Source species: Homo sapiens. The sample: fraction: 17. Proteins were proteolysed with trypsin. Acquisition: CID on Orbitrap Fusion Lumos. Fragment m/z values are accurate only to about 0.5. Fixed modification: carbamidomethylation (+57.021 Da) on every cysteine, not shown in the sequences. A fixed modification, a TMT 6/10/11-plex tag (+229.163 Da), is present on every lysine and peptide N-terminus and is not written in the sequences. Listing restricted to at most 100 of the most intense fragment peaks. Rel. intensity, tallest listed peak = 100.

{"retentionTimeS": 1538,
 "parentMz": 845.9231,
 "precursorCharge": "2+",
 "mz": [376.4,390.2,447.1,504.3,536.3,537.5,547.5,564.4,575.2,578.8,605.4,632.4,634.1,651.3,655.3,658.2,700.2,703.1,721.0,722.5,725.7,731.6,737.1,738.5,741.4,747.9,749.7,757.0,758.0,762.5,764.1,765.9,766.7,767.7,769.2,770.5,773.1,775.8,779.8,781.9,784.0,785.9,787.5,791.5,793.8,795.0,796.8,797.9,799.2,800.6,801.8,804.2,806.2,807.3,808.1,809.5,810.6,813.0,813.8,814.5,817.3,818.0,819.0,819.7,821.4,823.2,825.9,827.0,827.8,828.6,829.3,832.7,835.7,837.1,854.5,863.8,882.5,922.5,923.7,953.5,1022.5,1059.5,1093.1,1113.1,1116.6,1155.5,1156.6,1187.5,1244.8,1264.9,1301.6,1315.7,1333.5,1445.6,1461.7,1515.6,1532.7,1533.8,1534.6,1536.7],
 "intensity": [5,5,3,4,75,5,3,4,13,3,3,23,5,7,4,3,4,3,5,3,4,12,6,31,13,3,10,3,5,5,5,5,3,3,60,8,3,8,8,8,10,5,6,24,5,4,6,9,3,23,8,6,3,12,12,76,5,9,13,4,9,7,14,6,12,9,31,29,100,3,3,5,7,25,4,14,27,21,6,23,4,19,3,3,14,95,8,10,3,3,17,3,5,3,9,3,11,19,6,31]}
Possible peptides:
- CGGAGHIASDCK 99%
Mods: only the fixed ones
Formula: C63[13C]8H117N19[15N]2O22S2
Explained intensity: 49%
From protein: Splicing factor 1 (SF1, Q15637)
Position in protein: 282-293
Organism: Homo sapiens
Precursor neutral mass: 1689.832 Da
Stretches of unproven order: S9-D10
Assignments:
1155.5 b10
809.5 y5
536.3 y2
769.2 b6
738.5 y4
882.5 b7
837.1 prec-H2O²⁺
791.5 y5-H2O
953.5 b8
632.4 b5
922.5 y6
1059.5 y7
1301.6 y11
1116.6 y8
575.2 b4
741.4 a6
1187.5 y9
1156.6 b10 iso1
923.7 y6 iso1
390.2 b1
537.5 y2 iso1
810.6 y5 iso1
376.4 y1
504.3 b3
1022.5 b9-H2O
1315.7 b11
447.1 b2